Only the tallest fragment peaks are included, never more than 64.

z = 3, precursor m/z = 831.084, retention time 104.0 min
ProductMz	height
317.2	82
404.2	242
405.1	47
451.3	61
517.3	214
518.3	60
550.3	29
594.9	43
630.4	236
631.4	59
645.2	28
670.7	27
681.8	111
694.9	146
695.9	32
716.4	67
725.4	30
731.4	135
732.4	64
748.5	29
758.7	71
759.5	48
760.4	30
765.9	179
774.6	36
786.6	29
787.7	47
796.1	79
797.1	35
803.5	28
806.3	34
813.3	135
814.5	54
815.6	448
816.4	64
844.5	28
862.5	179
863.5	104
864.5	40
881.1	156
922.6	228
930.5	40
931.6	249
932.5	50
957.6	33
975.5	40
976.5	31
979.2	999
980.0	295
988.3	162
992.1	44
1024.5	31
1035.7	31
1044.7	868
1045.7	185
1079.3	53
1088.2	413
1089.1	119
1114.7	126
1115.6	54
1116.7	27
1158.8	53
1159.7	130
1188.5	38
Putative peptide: [+304.2071]-EM[+15.9949]YSVEEAEQLMTLISAAR, 0.90
Formula: C100[13C]7H176N24[15N]2O37S2
Calculated monoisotopic mass: 2490.2307 Da
Share of listed intensity explained: 72%
Bond coverage: 10 of 18
Protein: Protein O-GlcNAcase (OGA, O60502)
Location: 109-127
Protein's organism: Homo sapiens
Residues the ladder does not order: E1-V5, A8-E9, A17-R19
Labelled peaks:
- 317.2: y3
- 404.2: y4
- 405.1: y4 isotope
- 517.3: y5
- 518.3: y5 isotope
- 630.4: y6
- 631.4: y6 isotope
- 694.9: b9^2
- 716.4: a3
- 731.4: y7
- 732.4: y7 isotope
- 813.3: b4-H2O
- 814.5: b4-H2O isotope
- 815.6: b11^2
- 844.5: y8-H2O
- 862.5: y8
- 863.5: y8 isotope
- 881.1: b12^2
- 922.6: b13-H2O^2
- 930.5: b5
- 931.6: b13^2
- 975.5: y9
- 976.5: y9 isotope
- 979.2: b14-H2O^2
- 988.3: b14^2
- 1044.7: b15^2
- 1088.2: b16^2
- 1114.7: b17-H2O^2
- 1188.5: b7

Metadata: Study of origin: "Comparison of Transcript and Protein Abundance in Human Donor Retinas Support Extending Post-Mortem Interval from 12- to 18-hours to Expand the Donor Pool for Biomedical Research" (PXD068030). Organism of origin: Homo sapiens. The sample: material: retina (macular punch inferior to fovea); mixed in multiplex: post-mortem interval 12 h and 18 h, 7 donors; fraction: high pH fraction 24% acetonitrile. The protein sample was treated with trypsin for digestion. Peptides were fragmented with CID and the spectra were recorded on Orbitrap Eclipse. Fragment m/z values are accurate only to about 0.5.